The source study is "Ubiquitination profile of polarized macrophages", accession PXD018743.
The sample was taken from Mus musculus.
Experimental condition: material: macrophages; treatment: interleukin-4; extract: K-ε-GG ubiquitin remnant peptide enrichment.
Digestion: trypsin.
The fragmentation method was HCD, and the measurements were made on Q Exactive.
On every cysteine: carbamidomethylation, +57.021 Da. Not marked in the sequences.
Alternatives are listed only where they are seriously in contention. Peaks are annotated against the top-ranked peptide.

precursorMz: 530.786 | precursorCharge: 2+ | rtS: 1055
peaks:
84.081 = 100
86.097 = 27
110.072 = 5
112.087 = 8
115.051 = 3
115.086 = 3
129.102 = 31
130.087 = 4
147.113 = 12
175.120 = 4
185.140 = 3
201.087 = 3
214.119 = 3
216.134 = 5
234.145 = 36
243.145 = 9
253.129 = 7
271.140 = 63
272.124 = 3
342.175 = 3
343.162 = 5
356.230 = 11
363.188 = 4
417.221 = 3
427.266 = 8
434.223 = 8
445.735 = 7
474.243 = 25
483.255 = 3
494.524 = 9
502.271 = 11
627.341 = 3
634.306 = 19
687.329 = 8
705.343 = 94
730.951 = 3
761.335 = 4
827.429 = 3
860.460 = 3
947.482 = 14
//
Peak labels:
K-17 immonium: 84.08
L/I immonium: 86.10
y1-18: 129.10
y1-17: 130.09
y1: 147.11
int AE: 201.09
y2-18: 216.13
y2: 234.15
int AAE: 272.12
int AAEA: 343.16
b2: 356.23
y3: 363.19
b3: 427.27
y4: 434.22
y8^2+: 474.24
b5: 627.34
y6: 634.31
y7-18: 687.33
y7: 705.34
b7: 827.43
y8: 947.48
Ranked matches:
* LK(gg)AAEAESK	99%
Modifications: a diglycine remnant of ubiquitin on K2; Bond coverage: 7 of 8; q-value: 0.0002; Neutral mass: 1059.557 Da; Residues whose order the peaks leave open: A4-E5